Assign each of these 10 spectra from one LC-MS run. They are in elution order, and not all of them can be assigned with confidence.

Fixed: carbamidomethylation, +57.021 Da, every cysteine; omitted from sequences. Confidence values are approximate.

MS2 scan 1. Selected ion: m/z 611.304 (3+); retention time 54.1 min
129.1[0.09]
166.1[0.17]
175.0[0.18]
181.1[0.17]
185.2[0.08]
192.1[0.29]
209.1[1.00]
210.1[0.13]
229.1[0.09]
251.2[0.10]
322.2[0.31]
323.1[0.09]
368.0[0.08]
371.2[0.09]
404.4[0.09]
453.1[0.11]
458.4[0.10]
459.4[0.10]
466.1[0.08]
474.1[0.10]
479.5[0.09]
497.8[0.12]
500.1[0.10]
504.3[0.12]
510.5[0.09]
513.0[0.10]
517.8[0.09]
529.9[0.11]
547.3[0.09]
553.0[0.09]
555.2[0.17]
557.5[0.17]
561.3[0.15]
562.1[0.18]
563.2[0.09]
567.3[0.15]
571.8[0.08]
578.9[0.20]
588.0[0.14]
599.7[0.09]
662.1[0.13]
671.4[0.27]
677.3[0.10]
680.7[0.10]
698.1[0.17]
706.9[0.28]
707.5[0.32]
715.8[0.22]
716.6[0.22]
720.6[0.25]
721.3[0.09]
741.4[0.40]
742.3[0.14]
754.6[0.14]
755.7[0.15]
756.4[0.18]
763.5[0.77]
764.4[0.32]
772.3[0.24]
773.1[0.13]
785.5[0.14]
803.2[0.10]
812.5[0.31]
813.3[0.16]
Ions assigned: 175.0 is y(1)+ | 371.2 is y(3)+ | 458.4 is y(4)+ | 741.4 is y(7)+ | 812.5 is y(15)++ | 209.1 is b(2)+ | 322.2 is b(3)+ | 763.5 is y(15)-H3PO4++ | 181.1 is a(2)+ | 578.9 is precursor-H3PO4+++ | 742.3 is y(7)+ iso1
Match: AHLASNSSRS(ph)PSVSPVR
Posterior probability: 75%
Also possible: AHLASNSS(ph)RSPSVSPVR (prob. 10%); AHLASNS(ph)SRSPSVSPVR (prob. 5%)
These differ only in where the modification sits.

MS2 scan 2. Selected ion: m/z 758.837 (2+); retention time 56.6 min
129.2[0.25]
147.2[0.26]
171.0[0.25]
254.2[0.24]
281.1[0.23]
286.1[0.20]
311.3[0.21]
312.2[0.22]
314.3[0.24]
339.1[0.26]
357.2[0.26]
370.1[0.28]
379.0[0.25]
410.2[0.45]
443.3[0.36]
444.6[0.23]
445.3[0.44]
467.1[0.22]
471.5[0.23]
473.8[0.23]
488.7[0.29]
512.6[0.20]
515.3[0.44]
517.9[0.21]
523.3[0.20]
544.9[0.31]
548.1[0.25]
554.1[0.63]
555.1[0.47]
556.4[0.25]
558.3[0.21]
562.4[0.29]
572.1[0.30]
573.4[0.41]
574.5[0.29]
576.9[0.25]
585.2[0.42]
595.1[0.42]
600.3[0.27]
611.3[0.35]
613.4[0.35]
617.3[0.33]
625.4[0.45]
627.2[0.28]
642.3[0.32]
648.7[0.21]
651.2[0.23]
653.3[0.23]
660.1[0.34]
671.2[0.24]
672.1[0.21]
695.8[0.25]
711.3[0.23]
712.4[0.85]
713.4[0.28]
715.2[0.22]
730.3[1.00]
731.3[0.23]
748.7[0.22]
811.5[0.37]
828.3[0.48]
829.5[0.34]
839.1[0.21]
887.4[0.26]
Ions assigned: 147.2 is y(1)+ | 660.1 is y(6)+ | 828.3 is y(8)+ | 730.3 is y(8)-H3PO4+ | 573.4 is y(12)-H3PO4++ | 572.1 is b(6)-H2O+ | 671.2 is b(7)-H2O+
Match: EGSTNTVPATSASS(ph)K
Posterior probability: 75%
Also possible: EGSTNTVPATSAS(ph)SK (prob. 20%)
These differ only in where the modification sits.

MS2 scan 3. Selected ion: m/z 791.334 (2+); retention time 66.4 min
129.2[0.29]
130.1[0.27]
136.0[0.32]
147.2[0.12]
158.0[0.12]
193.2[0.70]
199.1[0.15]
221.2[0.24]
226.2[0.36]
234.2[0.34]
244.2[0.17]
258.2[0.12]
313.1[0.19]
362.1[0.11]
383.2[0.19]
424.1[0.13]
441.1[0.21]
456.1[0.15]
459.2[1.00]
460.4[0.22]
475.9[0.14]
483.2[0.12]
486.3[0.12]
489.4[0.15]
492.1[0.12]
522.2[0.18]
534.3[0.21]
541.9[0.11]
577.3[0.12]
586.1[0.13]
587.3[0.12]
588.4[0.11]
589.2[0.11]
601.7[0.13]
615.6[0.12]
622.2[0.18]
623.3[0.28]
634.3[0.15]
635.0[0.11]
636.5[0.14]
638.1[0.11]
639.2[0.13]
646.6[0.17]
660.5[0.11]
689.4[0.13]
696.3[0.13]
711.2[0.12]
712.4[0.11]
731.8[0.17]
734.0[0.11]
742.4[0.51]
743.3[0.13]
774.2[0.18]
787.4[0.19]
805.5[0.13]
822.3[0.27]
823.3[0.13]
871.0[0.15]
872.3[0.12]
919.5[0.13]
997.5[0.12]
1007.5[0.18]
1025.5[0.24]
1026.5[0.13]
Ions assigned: 147.2 is y(1)+ | 234.2 is y(2)+ | 362.1 is y(3)+ | 459.2 is y(4)+ | 822.3 is y(7)+ | 475.9 is y(8)++ | 221.2 is b(2)+ | 129.2 is y(1)-H2O+ | 689.4 is y(6)-H2O+ | 534.3 is b(5)-H3PO4+ | 1025.5 is b(9)-H3PO4+ | 193.2 is a(2)+ | 742.4 is precursor-H3PO4++ | 136.0 is Imm-Y | 460.4 is y(4)+ iso1 | 823.3 is y(7)+ iso1 | 1026.5 is b(9)-H3PO4+ iso1
Match: GYES(ph)DKDTFPQSK
Posterior probability: 90%
Also possible: GYESDKDT(ph)FPQSK (prob. 10%)
These differ only in where the modification sits.
Theoretical neutral mass: 1580.6396 Da; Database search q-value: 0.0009

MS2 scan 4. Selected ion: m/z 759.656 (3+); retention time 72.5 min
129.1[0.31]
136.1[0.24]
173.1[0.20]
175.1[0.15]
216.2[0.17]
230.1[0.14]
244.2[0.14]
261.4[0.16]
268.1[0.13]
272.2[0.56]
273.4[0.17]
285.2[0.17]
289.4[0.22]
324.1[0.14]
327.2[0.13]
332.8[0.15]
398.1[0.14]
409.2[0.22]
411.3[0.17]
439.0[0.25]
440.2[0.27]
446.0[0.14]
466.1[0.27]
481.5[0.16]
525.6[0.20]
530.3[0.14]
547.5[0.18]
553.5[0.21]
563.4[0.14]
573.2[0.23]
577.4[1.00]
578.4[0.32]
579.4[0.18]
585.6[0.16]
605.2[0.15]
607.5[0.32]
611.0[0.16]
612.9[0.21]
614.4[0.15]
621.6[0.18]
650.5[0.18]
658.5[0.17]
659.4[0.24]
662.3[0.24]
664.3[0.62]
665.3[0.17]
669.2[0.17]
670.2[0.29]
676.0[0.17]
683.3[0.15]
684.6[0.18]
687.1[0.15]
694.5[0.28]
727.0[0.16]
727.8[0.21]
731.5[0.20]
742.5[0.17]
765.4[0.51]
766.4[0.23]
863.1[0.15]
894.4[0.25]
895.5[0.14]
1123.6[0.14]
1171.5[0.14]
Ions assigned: 175.1 is y(1)+ | 272.2 is y(2)+ | 409.2 is y(3)+ | 577.4 is y(5)+ | 664.3 is y(6)+ | 332.8 is y(6)++ | 765.4 is y(7)+ | 894.4 is y(8)+ | 1123.6 is y(10)+ | 327.2 is b(3)-H3PO4+ | 440.2 is b(4)-H3PO4+ | 1171.5 is b(10)-H3PO4+ | 683.3 is b(11)-H2O++ | 230.1 is a(2)+ | 727.0 is precursor-H3PO4+++ | 578.4 is y(5)+ iso1 | 665.3 is y(6)+ iso1 | 766.4 is y(7)+ iso1 | 895.5 is y(8)+ iso1
Match: TRS(ph)LSSQS(ph)FDNETSPAHPR
Posterior probability: 35%
Also possible: T(ph)RSLSSQS(ph)FDNETSPAHPR (prob. 20%); TRSLSS(ph)QS(ph)FDNETSPAHPR (prob. 10%); TRSLS(ph)SQS(ph)FDNETSPAHPR (prob. 10%)
These differ only in where the modification sits.

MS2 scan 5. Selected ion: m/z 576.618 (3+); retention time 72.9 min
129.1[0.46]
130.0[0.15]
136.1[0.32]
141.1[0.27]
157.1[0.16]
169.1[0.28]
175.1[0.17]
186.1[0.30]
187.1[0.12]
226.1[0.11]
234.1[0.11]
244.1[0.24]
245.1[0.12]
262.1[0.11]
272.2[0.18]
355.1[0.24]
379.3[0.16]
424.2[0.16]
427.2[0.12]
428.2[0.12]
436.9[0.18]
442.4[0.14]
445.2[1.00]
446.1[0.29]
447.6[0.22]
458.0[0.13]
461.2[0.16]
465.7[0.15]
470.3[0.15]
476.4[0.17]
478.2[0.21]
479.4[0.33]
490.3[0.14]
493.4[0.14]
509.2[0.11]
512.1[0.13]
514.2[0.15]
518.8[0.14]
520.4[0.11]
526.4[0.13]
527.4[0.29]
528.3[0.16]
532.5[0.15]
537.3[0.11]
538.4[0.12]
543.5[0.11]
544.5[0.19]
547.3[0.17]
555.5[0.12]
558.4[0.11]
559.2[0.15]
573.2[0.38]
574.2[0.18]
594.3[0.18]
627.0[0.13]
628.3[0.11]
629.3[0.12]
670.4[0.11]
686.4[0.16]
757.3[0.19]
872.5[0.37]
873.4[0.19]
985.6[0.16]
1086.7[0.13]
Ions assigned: 234.1 is y(2)+ | 445.2 is y(4)+ | 573.2 is y(5)+ | 686.4 is y(6)+ | 757.3 is y(7)+ | 872.5 is y(8)+ | 436.9 is y(8)++ | 985.6 is y(9)+ | 493.4 is y(9)++ | 1086.7 is y(10)+ | 594.3 is y(11)++ | 186.1 is b(2)+ | 129.1 is y(1)-H2O+ | 427.2 is y(4)-H2O+ | 169.1 is b(2)-NH3+ | 446.1 is y(4)+ iso1 | 574.2 is y(5)+ iso1
Match: ANS(ph)STTTLDAIKPNSK
Posterior probability: 45%
Also possible: ANSS(ph)TTTLDAIKPNSK (prob. 40%); ANSST(ph)TTLDAIKPNSK (prob. 10%)
These differ only in where the modification sits.

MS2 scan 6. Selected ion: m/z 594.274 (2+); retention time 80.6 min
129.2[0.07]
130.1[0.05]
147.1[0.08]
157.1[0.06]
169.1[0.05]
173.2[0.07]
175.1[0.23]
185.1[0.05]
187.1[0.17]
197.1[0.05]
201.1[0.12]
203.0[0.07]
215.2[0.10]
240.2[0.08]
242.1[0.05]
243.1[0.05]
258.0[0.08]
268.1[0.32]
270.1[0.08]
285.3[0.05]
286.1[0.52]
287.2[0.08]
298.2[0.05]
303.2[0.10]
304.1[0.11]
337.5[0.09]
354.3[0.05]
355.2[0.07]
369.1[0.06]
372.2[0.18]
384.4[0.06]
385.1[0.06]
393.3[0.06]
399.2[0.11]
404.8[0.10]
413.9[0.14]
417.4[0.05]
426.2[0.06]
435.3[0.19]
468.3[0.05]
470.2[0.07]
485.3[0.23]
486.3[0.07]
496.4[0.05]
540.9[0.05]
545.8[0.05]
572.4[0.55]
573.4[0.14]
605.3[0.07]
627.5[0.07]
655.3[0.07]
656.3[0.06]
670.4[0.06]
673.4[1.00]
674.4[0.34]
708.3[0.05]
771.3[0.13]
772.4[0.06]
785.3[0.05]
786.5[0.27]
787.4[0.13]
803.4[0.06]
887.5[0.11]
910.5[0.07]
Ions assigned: 303.2 is y(2)+ | 470.2 is y(3)+ | 670.4 is y(5)+ | 771.3 is y(6)+ | 203.0 is b(2)+ | 304.1 is b(3)+ | 605.3 is b(6)+ | 157.1 is y(1)-H2O+ | 372.2 is y(3)-H3PO4+ | 485.3 is y(4)-H3PO4+ | 572.4 is y(5)-H3PO4+ | 673.4 is y(6)-H3PO4+ | 786.5 is y(7)-H3PO4+ | 887.5 is y(8)-H3PO4+ | 185.1 is b(2)-H2O+ | 399.2 is b(4)-H2O+ | 175.1 is y(1)+ or a(2)+ | 286.1 is b(3)-H2O+ or y(2)-NH3+ | 486.3 is y(4)-H3PO4+ iso1 | 573.4 is y(5)-H3PO4+ iso1 | 674.4 is y(6)-H3PO4+ iso1 | 772.4 is y(6)+ iso1
Match: DSTLTSIS(ph)QR
Posterior probability: 99%
Theoretical neutral mass: 1186.5231 Da; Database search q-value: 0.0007

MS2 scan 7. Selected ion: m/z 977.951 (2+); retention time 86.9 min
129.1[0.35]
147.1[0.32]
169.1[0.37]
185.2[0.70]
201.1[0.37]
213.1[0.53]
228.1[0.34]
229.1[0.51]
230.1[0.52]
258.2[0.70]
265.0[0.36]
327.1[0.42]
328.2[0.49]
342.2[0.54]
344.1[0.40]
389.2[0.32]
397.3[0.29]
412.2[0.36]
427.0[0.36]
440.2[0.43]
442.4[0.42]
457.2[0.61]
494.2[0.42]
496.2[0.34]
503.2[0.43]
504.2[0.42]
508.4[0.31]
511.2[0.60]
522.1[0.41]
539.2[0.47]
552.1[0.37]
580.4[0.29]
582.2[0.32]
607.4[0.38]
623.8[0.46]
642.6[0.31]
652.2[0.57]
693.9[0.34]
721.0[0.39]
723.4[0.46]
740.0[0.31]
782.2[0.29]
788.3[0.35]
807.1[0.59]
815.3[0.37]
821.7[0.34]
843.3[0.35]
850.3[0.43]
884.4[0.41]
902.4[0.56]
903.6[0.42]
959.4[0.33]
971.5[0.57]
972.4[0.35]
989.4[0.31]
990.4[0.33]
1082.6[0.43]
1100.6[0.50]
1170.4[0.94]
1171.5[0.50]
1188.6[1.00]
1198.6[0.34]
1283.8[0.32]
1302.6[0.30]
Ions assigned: 147.1 is y(1)+ | 389.2 is y(3)+ | 503.2 is y(4)+ | 213.1 is b(2)+ | 328.2 is b(3)+ | 129.1 is y(1)-H2O+ | 815.3 is y(7)-H3PO4+ | 902.4 is y(8)-H3PO4+ | 989.4 is y(9)-H3PO4+ | 1188.6 is y(11)-H3PO4+ | 723.4 is b(7)-NH3+ | 185.2 is a(2)+
Match: VLDNNLAQSSS(ph)NENLEK
Posterior probability: 65%
Also possible: VLDNNLAQSS(ph)SNENLEK (prob. 25%); VLDNNLAQS(ph)SSNENLEK (prob. 5%)
These differ only in where the modification sits.

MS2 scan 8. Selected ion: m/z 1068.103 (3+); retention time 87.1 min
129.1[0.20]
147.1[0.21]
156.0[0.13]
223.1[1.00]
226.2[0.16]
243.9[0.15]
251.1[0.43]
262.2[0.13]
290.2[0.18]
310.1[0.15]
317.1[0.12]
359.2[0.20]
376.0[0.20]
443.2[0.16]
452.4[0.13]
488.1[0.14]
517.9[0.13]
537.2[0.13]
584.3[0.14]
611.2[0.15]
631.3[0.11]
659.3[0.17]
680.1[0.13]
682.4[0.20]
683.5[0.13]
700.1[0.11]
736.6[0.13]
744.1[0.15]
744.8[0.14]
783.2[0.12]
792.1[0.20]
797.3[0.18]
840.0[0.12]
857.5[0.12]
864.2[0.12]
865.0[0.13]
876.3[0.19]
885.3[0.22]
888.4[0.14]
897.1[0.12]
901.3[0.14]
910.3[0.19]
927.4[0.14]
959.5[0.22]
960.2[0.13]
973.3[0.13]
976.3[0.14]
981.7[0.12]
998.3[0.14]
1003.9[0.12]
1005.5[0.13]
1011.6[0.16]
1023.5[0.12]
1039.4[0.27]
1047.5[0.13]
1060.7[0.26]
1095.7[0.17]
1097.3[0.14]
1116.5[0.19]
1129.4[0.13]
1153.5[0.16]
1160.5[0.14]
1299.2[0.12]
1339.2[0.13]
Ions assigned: 147.1 is y(1)+ | 262.2 is y(2)+ | 376.0 is y(3)+ | 1023.5 is y(9)+ | 251.1 is b(2)+ | 797.3 is b(7)+ | 1039.4 is b(9)+ | 1153.5 is b(10)+ | 129.1 is y(1)-H2O+ | 359.2 is y(3)-NH3+ | 223.1 is a(2)+ | 310.1 is a(3)+ | 910.3 is b(8)+ or b(23)+++ | 1160.5 is y(10)+ or b(20)-H2O++
Match: HISNDDDIENSS(ph)QLS(ph)NIHASM(ox)ENVNDK
Posterior probability: 50%
Also possible: HISNDDDIENS(ph)SQLS(ph)NIHASM(ox)ENVNDK (prob. 20%); HISNDDDIENS(ph)S(ph)QLSNIHASM(ox)ENVNDK (prob. 15%)
These differ only in where the modification sits.

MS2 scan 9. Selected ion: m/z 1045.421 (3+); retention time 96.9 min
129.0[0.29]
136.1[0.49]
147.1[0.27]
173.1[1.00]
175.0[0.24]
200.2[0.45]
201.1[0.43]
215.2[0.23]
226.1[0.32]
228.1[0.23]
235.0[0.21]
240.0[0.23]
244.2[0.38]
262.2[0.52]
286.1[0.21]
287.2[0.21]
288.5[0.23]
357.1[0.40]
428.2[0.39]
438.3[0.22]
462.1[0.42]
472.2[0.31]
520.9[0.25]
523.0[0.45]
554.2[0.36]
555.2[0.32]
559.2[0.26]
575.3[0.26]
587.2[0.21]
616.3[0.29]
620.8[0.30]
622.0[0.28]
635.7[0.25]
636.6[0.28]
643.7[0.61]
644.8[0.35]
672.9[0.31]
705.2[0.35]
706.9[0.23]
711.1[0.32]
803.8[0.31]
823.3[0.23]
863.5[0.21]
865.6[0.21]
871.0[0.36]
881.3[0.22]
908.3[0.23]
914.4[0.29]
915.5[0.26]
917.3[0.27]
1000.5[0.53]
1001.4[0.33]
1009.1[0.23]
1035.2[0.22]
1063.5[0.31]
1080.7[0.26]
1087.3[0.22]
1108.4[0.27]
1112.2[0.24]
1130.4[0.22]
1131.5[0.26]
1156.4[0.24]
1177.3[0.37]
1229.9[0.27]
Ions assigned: nothing assigned
Match: none found

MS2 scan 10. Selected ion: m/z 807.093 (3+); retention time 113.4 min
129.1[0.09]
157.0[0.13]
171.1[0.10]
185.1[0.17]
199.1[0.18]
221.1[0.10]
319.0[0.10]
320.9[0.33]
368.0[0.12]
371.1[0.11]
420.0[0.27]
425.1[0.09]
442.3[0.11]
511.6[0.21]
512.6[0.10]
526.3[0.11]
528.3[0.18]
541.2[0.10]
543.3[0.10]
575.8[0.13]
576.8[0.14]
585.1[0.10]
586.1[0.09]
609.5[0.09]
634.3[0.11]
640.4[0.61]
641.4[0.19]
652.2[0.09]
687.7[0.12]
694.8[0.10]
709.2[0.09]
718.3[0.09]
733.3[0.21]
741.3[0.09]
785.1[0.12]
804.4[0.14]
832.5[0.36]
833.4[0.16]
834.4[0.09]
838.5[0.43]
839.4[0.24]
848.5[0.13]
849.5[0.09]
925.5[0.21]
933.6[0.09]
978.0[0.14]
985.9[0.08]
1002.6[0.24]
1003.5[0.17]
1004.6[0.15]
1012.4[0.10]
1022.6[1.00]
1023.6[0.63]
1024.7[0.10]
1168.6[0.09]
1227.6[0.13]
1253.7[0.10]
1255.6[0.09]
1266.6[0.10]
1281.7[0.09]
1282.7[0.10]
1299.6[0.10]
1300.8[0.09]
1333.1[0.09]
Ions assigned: 543.3 is y(5)+ | 640.4 is y(6)+ | 320.9 is y(6)++ | 741.3 is y(7)+ | 838.5 is y(8)+ | 420.0 is y(8)++ | 925.5 is y(9)+ | 1022.6 is y(10)+ | 634.3 is b(5)+ | 733.3 is b(6)+ | 832.5 is b(7)+ | 526.3 is y(5)-NH3+ | 1002.6 is b(9)-H3PO4+ | 1266.6 is b(11)-H2O+ | 129.1 is a(1)+ | 804.4 is a(7)+ | 933.6 is b(8)+ or b(18)-H3PO4++ | 641.4 is y(6)+ iso1 | 833.4 is b(7)+ iso1 | 839.4 is y(8)+ iso1 | 1003.5 is b(9)-H3PO4+ iso1 | 1023.6 is y(10)+ iso1
Match: RYSLNVVTS(ph)PSIPSPTPSAPIR
Posterior probability: 75%
Also possible: RYSLNVVTSPS(ph)IPSPTPSAPIR (prob. 25%)
These differ only in where the modification sits.

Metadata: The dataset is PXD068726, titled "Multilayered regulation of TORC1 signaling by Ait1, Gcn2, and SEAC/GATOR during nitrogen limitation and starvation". Sample origin: Saccharomyces cerevisiae. Proteins were proteolysed with trypsin. MS instrument: Orbitrap Fusion Lumos. MS2 resolution: low (0.5 m/z tolerance).